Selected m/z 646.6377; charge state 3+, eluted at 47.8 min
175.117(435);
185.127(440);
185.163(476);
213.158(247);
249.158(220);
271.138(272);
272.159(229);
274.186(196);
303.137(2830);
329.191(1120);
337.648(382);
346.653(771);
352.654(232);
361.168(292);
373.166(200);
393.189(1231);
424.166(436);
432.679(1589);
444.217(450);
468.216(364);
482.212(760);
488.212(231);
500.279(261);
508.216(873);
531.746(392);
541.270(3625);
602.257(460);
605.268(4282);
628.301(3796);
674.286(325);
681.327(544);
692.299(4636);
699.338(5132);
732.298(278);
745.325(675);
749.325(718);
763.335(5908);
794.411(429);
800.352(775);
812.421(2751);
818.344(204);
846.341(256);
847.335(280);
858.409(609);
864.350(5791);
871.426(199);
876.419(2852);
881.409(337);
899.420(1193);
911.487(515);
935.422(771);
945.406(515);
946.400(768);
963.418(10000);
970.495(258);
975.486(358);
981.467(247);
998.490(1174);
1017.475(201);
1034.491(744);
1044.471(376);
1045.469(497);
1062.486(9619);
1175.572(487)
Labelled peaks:
y1 +R 175.117
y3 +AM(+15.99) 393.189
y4 +D 508.216
y5 +P 605.268
y5^2 303.137
y6 +S 692.299
y6^2 346.653
y7 +A 763.335
y8 +I 876.419
y9 +V 975.486
b4 488.212
b5 +N 602.257
b6 +F 749.325
b7 +D 864.350
b7^2 432.679
b8 +V 963.418
b8^2 482.212
b9 +V 1062.486
b9^2 531.746
b10 +I 1175.572
y3-64 329.191
y4-64 444.217
y5-64 541.270
y5-64^2 271.138
y6-64 628.301
y6-18 674.286
y6-18^2 337.648
y7-64 699.338
y7-18 745.325
y7-18^2 373.166
y8-64 812.421
y8-18 858.409
y9-64 911.487
b6-17 732.298
b7-18 846.341
b7-17^2 424.166
b8-18 945.406
b8-17 946.400
b9-18 1044.471
b9-17 1045.469
a8 935.422
a9 1034.491
internal IA 185.127
internal VI-28 185.163
internal VI 213.158
internal IAS 272.159
First choice: (+42.01)-KGEMNFDVVIASPDAM(+15.99)R
Probability correct: 70%
Runners-up: anything else 30%
Precursor neutral mass: 1936.891 Da

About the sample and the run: Digested with trypsin. Instrument: Orbitrap Fusion Lumos (fragmentation by HCD).